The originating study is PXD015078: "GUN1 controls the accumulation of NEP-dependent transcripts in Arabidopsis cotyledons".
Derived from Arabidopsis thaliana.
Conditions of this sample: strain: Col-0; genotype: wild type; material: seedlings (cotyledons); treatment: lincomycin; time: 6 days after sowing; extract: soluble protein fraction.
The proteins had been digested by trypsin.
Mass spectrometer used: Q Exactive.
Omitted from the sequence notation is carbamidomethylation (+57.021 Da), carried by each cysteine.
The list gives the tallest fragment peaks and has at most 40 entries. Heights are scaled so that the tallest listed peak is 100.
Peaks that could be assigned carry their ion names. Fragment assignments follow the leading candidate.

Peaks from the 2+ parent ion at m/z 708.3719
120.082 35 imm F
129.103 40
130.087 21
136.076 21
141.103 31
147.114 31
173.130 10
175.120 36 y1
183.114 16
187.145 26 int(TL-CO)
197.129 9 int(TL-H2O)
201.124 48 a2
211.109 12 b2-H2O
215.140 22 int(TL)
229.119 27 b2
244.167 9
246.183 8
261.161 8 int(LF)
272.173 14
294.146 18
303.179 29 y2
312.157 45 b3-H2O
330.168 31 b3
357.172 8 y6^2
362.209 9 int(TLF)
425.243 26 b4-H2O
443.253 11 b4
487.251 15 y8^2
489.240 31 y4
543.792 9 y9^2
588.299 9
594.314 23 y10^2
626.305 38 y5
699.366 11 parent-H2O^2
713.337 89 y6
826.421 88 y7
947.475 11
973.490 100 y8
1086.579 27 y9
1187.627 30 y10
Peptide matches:
  EVTLFLSHGEQR (firm, 99%)
Modifications: none
Chemical formula: C62H98N18O20
Theoretical neutral mass: 1414.7205 Da
Mass error: +6.2 ppm
Cleavages seen: 9 of 11
Observed mass: 1414.729 Da
Residues the ladder does not order: E1-V2, G9-E10